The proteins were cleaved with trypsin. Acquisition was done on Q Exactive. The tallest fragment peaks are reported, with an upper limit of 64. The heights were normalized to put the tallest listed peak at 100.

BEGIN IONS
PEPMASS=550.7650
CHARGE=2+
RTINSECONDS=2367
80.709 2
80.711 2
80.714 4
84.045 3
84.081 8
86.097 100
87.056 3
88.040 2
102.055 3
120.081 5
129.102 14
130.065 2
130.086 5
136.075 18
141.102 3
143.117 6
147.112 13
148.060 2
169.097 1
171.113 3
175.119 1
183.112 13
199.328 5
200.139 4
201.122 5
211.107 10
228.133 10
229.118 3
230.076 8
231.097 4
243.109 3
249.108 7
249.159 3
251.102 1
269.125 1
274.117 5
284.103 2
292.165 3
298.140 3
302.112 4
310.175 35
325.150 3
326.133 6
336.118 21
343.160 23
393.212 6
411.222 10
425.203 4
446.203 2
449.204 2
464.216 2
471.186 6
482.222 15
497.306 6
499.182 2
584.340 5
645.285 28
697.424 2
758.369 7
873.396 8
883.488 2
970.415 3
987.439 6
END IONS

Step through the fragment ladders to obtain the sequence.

Precursor (2+) at m/z 550.7650: neutral mass 1099.515 Da.

The y ions, taken from the C-terminus, build up from water plus a proton (19.018):
y1 147.112: +128.094 = K
y2 310.175: +163.063 = Y
y3 425.203: +115.028 = D
y4 482.222: +57.019 = G
y5 645.285: +163.063 = Y
y6 758.369: +113.084 = L/I
y7 873.396: +115.027 = D
y8 987.439: +114.043 = N
From the last y ion to the intact peptide (MH+): 113.08 = L/I

b ions read from the N-terminal end; the starting point is a proton (1.007):
b2 228.133: +227.126 = a gap consistent with A + R, or L/I + N, or Q + V
b3 343.160: +115.027 = D

Peptide match LNDIYGDYK; calc. mass 1099.519 Da. The steps do not tell L from I, so the letters chosen there are not shown by the ladders.

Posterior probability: 0.99
Fragment ions: 84.081 is Imm-K-NH3, 86.097 is Imm-L/I, 87.056 is Imm-N, 88.040 is Imm-D, 129.102 is y1-H2O, 130.086 is y1-NH3, 136.075 is Imm-Y, 147.112 is y1, 200.139 is a2, 201.122 is int DI-CO, 211.107 is b2-NH3, 228.133 is b2, 229.118 is int DI, 230.076 is int ND, 292.165 is y2-H2O, 310.175 is y2, 325.150 is b3-H2O, 326.133 is b3-NH3, 336.118 is int YGD, 343.160 is b3, 425.203 is y3, 449.204 is int DIYG, 464.216 is y4-H2O, 482.222 is y4, 499.182 is int YGDY, 645.285 is y5, 758.369 is y6, 873.396 is y7, 970.415 is y8-NH3, 987.439 is y8